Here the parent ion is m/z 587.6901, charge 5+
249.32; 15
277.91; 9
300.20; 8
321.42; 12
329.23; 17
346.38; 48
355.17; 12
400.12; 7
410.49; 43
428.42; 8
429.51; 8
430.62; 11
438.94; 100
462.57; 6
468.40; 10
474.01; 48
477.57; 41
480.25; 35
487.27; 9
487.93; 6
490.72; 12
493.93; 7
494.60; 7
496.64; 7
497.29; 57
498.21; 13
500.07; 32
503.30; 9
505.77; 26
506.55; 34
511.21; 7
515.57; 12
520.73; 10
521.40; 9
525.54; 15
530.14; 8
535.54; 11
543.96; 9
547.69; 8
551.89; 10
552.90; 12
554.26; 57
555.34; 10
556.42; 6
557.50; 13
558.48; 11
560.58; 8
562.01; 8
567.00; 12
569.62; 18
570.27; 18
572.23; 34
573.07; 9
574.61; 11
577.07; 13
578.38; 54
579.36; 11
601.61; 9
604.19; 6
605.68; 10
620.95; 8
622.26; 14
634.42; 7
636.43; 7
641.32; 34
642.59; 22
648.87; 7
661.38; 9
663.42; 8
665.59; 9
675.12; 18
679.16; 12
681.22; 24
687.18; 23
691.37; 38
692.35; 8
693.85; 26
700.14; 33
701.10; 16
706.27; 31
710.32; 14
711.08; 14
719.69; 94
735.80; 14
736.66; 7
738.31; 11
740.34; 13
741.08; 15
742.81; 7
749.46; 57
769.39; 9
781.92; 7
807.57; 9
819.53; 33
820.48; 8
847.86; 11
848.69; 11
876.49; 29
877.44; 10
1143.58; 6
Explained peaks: y3 +GPR at 329.23 | y4 +A at 400.12 | y5 +P at 497.29 | y5++ at 249.32 | y6 +G at 554.26 | y6++ at 277.91 | y7 +S at 641.32 | y7++ at 321.42 | y9 +GA at 769.39 | y12++ +GPS at 505.77 | y14++ +EQ at 634.42 | y16++ +P[Oxidation]G at 719.69 | y19++ +P[Oxidation]GS at 847.86 | b4 at 578.38 | b5 +L at 691.37 | b6 +Q at 819.53 | b7 +G at 876.49 | b10 +PP[Oxidation]G at 1143.58 | y5-NH3 at 480.25 | b3-H2O at 503.30 | y5 iso1 at 498.21 | y6 iso1 at 555.34 | b4 iso1 at 579.36 | b5 iso1 at 692.35 | b6 iso1 at 820.48 | b7 iso1 at 877.44
ID: [TMT6plex]-GFSGLQGPP[Oxidation]GPP[Oxidation]GSP[Oxidation]GEQGPSGASGPAGPR (70%)
Precursor neutral mass: 2933.414 Da

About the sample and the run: The sample comes from Homo sapiens. The digestion used trypsin. For these measurements the instrument was Orbitrap Fusion Lumos and fragmentation was done by CID. Fragments were measured at unit resolution, so match them within 0.5 m/z.